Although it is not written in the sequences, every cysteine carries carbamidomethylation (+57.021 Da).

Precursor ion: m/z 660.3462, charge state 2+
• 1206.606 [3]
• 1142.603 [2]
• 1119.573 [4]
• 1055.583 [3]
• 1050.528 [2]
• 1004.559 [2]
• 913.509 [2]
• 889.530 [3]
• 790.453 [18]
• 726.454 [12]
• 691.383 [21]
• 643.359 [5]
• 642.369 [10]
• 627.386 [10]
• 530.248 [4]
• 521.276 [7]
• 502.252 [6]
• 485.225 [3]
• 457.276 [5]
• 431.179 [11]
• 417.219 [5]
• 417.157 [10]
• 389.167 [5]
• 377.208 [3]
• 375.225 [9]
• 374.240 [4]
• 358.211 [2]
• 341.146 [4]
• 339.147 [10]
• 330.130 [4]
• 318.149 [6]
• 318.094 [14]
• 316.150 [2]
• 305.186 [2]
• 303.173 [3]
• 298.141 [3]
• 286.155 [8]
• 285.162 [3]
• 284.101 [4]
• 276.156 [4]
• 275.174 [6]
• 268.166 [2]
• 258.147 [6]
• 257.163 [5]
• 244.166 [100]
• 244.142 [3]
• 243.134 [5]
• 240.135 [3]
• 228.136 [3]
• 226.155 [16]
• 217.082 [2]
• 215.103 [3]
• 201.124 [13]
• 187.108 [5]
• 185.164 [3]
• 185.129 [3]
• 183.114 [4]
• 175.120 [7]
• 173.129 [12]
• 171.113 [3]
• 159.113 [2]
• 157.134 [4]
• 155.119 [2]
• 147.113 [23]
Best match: LSDDVVGIM[Oxidation]VQK
Estimated confidence: 99%
Could also be: none found
Calculated monoisotopic mass: 1318.6803 Da | Precursor mass error: -1.8 ppm | Intensity explained: 45% | Bond coverage: 10 of 11 | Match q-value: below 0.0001
Fragment ions: 147.113 is y1, 173.129 is a2, 183.114 is b2-H2O, 201.124 is b2, 257.163 is y2-H2O, 258.147 is y2-NH3, 275.174 is y2, 298.141 is b3-H2O, 316.150 is b3, 318.094 is internal SDD, 318.149 is internal GIM[Oxidation], 330.130 is internal DDV, 374.240 is y3, 417.219 is internal VGIM[Oxidation], 431.179 is b4, 457.276 is y4-CH4SO, 502.252 is a5, 521.276 is y4, 530.248 is b5, 627.386 is y6-CH4SO, 691.383 is y6, 726.454 is y7-CH4SO, 790.453 is y7, 1055.583 is y10-CH4SO, 1119.573 is y10, 1142.603 is y11-CH4SO, 1206.606 is y11

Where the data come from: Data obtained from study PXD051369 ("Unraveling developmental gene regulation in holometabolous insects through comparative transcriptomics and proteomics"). The sample analysed here came from Bombyx mori. Experimental condition: material: whole animal; time: pupa, day 3 post-pupation; stage: pupa. Digestion protease: trypsin. Spectra were acquired by HCD fragmentation; the instrument was Orbitrap Exploris 480.